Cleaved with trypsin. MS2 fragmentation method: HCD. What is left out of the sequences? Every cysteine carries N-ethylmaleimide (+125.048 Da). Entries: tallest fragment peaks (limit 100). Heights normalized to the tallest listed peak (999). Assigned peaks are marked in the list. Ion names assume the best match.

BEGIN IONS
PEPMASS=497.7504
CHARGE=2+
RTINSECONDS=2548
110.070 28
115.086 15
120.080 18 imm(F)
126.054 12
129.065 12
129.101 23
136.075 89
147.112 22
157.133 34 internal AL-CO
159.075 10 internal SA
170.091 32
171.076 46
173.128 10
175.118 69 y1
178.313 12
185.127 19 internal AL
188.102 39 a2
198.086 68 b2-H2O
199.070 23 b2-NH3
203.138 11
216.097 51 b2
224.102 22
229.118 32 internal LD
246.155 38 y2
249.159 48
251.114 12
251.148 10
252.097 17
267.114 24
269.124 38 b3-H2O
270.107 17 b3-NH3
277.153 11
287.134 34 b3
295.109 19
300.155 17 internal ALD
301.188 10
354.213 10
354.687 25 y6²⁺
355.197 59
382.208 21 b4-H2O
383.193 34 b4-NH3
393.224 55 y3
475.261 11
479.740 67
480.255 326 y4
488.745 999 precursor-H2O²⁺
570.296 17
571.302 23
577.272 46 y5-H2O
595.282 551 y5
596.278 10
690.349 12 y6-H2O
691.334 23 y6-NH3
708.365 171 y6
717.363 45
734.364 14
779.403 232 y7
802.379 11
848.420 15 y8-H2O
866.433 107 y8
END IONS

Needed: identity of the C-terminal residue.
Arginine [R].

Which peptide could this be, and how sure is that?
QSALDSFAR (0.90) or QSAIDSFAR (0.05)